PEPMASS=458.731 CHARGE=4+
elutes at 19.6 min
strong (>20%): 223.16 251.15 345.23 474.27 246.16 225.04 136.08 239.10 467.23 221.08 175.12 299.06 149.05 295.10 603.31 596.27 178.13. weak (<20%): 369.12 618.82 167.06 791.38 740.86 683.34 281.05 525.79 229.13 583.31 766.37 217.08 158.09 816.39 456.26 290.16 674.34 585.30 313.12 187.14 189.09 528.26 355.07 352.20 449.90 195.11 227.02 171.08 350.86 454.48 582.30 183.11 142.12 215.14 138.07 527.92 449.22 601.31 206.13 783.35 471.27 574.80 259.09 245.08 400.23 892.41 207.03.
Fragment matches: 136.08 = immonium Y; 158.09 = y1-NH3; 175.12 = y1; 187.14 = int IT-CO; 189.09 = int TD-CO; 215.14 = int IT; 217.08 = int TD; 223.16 = a2; 229.13 = y2-NH3; 245.08 = int DE; 246.16 = y2; 251.15 = b2; 259.09 = int EE; 345.23 = y3; 350.86 = y8^3; 352.20 = b3; 400.23 = int DRK; 449.22 = b4-H2O; 456.26 = y4-H2O; 467.23 = b4; 474.27 = y4; 525.79 = y8^2; 527.92 = y13^3; 528.26 = y13^3 isotope; 583.31 = y9^2; 585.30 = y5-H2O; 596.27 = b5; 603.31 = y5; 618.82 = y10^2; 674.34 = y11-H2O^2; 683.34 = y11^2; 740.86 = y12^2; 766.37 = y6; 791.38 = y13^2
Peptide: HITDEADRKYEEVAR - 99%
Molecular formula: C77H122N24O28; Monoisotopic mass: 1830.8860 Da; Bond coverage: 12 of 14; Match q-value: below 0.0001

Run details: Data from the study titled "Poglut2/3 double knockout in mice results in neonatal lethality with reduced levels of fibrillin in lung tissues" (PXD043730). Sampled organism(s): Mus musculus. Cleavage enzyme: trypsin. Acquisition: HCD on Q Exactive.